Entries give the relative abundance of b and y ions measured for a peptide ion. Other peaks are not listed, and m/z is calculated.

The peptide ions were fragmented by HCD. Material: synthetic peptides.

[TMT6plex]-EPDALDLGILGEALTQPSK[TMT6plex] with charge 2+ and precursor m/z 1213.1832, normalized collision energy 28
{560.361, 1000} (y3), {571.292, 600} (b3), {870.441, 600} (b6), {359.213, 400} (b1), {688.419, 200} (y4), {789.467, 200} (y5), {1034.080, 200} (y18++), {1153.630, 200} (b9), {1159.652, 200} (y9), {1266.714, 200} (b10),
{1272.736, 200} (y10), {1555.926, 200} (y13)

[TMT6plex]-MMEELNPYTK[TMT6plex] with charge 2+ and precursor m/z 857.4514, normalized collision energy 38
{737.440, 1000} (y4), {750.336, 900} (b4), {361.211, 640} (b1), {376.276, 600} (y1), {977.463, 540} (b6), {621.294, 520} (b3), {863.420, 420} (b5), {477.323, 410} (y2), {492.251, 270} (b2), {851.482, 220} (y5),
{640.387, 140} (y3), {964.567, 90} (y6), {1093.609, 50} (y7), {1074.516, 40} (b7), {1237.579, 40} (b8), {1353.692, 40} (y9), {1222.652, 30} (y8), {1338.627, 10} (b9)

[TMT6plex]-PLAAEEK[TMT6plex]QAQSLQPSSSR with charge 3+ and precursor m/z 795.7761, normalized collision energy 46
{440.307, 1000} (b2), {511.344, 950} (b3), {175.119, 940} (y1), {533.268, 920} (y5), {711.424, 480} (b5), {582.381, 460} (b4), {840.466, 380} (b6), {663.395, 370} (b8++), {1060.538, 290} (y10), {861.442, 280} (y8),
{599.366, 260} (b7++), {698.914, 250} (b9++), {806.459, 230} (b11++), {774.410, 210} (y7), {349.183, 170} (y3), {661.326, 160} (y6), {762.943, 150} (b10++)

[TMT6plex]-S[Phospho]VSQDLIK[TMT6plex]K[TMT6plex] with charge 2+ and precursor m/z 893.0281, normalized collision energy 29
{959.702, 1000} (y4), {376.276, 700} (y1), {733.534, 630} (y2), {480.355, 430} (y4++), {1289.819, 360} (y7), {397.169, 340} (b1), {694.948, 330} (y8++), {826.355, 310} (b5), {1074.729, 260} (y5), {846.618, 250} (y3),
{1388.888, 210} (y8), {645.413, 190} (y7++), {705.394, 130} (b8++), {1202.787, 130} (y6), {711.328, 80} (b4)

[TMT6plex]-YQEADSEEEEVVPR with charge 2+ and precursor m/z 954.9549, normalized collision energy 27
{836.399, 1000} (b5), {1073.511, 660} (y9), {393.234, 650} (b1), {272.172, 560} (y2), {470.309, 470} (y4), {650.335, 390} (b3), {599.351, 370} (y5), {521.292, 320} (b2), {728.394, 260} (y6), {371.240, 190} (y3),
{857.436, 190} (y7), {721.372, 170} (b4), {1052.473, 170} (b7), {1259.575, 150} (y11), {1181.516, 120} (b8), {175.119, 100} (y1), {1310.559, 100} (b9), {1439.601, 100} (b10), {1388.618, 80} (y12), {1188.538, 70} (y10),
{1516.676, 70} (y13), {1538.670, 50} (b11), {986.479, 40} (y8), {1637.738, 40} (b12)

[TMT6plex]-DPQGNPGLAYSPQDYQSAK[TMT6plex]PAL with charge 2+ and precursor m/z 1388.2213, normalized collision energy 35
{345.197, 1000} (b1), {741.373, 660} (b5), {657.450, 260} (y4), {1238.629, 250} (b19++), {570.308, 170} (b3), {1008.531, 160} (b8), {627.330, 140} (b4), {815.519, 140} (y6), {1079.568, 140} (b9), {1106.641, 120} (y8),
{1446.779, 120} (y11), {895.447, 100} (b7), {1242.632, 100} (b10), {728.487, 90} (y5), {1329.664, 80} (b11), {300.192, 50} (y3), {943.577, 50} (y7), {1533.811, 50} (y12), {442.250, 40} (b2), {838.426, 40} (b6),
{1216.126, 40} (y21++), {1018.039, 30} (y17++), {1221.668, 30} (y9), {1322.674, 30} (b21++), {1669.802, 30} (b14), {1696.874, 20} (y13), {1767.911, 20} (y14)

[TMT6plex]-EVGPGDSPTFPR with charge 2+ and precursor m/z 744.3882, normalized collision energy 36
{704.373, 1000} (y6), {784.404, 540} (b6), {359.213, 440} (b1), {1030.495, 250} (y10), {871.436, 230} (b7), {458.281, 210} (b2), {1129.564, 210} (y11), {515.303, 170} (b3), {617.341, 120} (y5), {973.474, 120} (y9),
{272.172, 110} (y2), {1069.536, 70} (b9), {175.119, 50} (y1), {419.240, 50} (y3), {669.377, 40} (b5), {1216.605, 40} (b10), {819.400, 20} (y7), {876.421, 20} (y8), {520.288, 10} (y4), {968.489, 10} (b8)

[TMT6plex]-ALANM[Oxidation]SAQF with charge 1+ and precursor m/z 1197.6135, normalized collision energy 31
{599.371, 1000} (b4), {485.328, 800} (b3), {414.291, 760} (b2), {301.207, 510} (b1), {833.439, 320} (b6), {904.476, 290} (b7), {1032.535, 260} (b8), {746.407, 240} (b5), {294.145, 50} (y2), {452.214, 20} (y4),
{365.182, 10} (y3), {713.292, 10} (y6)

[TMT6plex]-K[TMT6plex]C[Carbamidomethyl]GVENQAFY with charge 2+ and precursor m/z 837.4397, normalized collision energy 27
{673.369, 1000} (b8++), {637.850, 560} (b7++), {746.903, 530} (b9++), {573.821, 90} (b6++), {516.799, 80} (b5++), {329.150, 60} (y2), {587.428, 30} (b1), {182.081, 20} (y1), {903.549, 20} (b4), {1032.591, 20} (b5),
{1146.634, 20} (b6), {1345.730, 20} (b8), {1274.693, 10} (b7)